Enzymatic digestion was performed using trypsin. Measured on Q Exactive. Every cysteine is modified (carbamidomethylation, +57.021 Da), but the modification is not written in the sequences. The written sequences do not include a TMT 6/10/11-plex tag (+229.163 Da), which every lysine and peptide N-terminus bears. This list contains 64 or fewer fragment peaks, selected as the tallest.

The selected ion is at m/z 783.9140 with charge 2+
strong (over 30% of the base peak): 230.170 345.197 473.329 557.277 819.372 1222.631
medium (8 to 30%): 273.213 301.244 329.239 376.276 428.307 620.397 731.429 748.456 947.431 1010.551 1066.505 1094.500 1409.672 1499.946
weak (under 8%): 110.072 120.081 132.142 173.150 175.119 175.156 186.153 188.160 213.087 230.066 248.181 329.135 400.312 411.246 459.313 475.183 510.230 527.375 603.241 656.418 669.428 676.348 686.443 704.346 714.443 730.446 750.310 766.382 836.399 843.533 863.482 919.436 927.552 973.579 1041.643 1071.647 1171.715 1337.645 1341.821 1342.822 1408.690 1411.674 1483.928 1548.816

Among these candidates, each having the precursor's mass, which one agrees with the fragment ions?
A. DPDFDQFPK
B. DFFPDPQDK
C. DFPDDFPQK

Chosen: A (DPDFDQFPK). Tally of matched b and y ions: 13 for A, 3 for B and 7 for C.

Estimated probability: 0.99
Peaks accounted for: 120.08 (Imm-F), 213.09 (int PD), 230.17 (intact tag), 345.20 (b1), 376.28 (y1), 473.33 (y2), 475.18 (int PDFD), 557.28 (b3), 603.24 (int PDFDQ), 620.40 (y3), 676.35 (a4), 704.35 (b4), 730.45 (y4-H2O), 731.43 (y4-NH3), 748.46 (y4), 750.31 (int PDFDQF), 819.37 (b5), 863.48 (y5), 919.44 (a6), 947.43 (b6), 1010.55 (y6), 1066.51 (a7), 1094.50 (b7), 1222.63 (y8)